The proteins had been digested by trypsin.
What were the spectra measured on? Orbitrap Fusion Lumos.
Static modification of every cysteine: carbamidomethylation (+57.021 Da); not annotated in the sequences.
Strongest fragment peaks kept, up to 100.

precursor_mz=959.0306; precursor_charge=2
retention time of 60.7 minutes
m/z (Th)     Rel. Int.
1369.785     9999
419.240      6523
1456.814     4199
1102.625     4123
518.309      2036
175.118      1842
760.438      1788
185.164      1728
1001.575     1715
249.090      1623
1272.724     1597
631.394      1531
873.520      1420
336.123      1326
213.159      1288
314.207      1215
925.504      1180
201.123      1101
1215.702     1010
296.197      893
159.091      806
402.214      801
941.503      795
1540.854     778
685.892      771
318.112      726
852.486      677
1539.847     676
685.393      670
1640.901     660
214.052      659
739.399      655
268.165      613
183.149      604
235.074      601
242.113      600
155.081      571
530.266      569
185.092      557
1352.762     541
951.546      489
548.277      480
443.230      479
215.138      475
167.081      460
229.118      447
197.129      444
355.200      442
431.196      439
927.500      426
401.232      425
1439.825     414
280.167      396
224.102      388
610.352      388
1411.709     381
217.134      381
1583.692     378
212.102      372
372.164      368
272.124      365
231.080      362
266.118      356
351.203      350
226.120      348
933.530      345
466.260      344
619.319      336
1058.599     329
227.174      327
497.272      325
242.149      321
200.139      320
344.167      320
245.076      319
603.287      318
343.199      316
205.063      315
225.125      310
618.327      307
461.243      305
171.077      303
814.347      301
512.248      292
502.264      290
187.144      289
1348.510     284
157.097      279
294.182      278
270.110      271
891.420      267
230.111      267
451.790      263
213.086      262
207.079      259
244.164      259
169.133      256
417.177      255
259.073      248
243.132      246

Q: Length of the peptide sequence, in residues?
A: It has 17 residues.

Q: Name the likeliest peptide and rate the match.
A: VLTM[Oxidation]SPGLTQLEIVPFR (confidence 0.99)

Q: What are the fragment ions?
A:
int(PG) 155.081
int(SP-CO) 157.097
int(SP-H2O) 167.081
int(VP-CO) 169.133
y1 175.118
int(SP) 185.092
a2 185.164
int(LT-CO) 187.144
int(VP) 197.129
int(M[Oxidation]S-CO) 207.079
int(TQ-H2O) 212.102
b2 213.159
int(LT) 215.138
int(SPG-H2O) 224.102
int(LE-H2O) 225.125
int(TQ) 230.111
int(TM[Oxidation]-H2O) 231.080
int(M[Oxidation]S) 235.074
int(SPG) 242.113
int(QL) 242.149
int(LE) 243.132
int(TM[Oxidation]) 249.090
int(PGL) 268.165
b3-H2O 296.197
b3 314.207
int(TM[Oxidation]S-H2O) 318.112
int(TM[Oxidation]S) 336.123
int(LTQ) 343.199
int(SPGL) 355.200
y3-H2O 401.232
y3-NH3 402.214
y3 419.240
b4-H2O 443.230
b4 461.243
int(PGLTQ) 497.272
y4 518.309
b5-H2O 530.266
b5 548.277
int(PGLTQL) 610.352
y5 631.394
y12++ 685.393
y12++ iso1 685.892
y6 760.438
b9-CH4SO 852.486
y7 873.520
y8 1001.575
y9 1102.625
y10 1215.702
y11 1272.724
y12-NH3 1352.762
y12 1369.785
y13 1456.814
y14-CH4SO 1539.847
y14-CH4SO iso1 1540.854
y15-CH4SO 1640.901

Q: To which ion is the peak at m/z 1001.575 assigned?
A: The signal at m/z 1001.575 corresponds to y8, namely the last 8 residues (QLEIVPFR), charge 1+.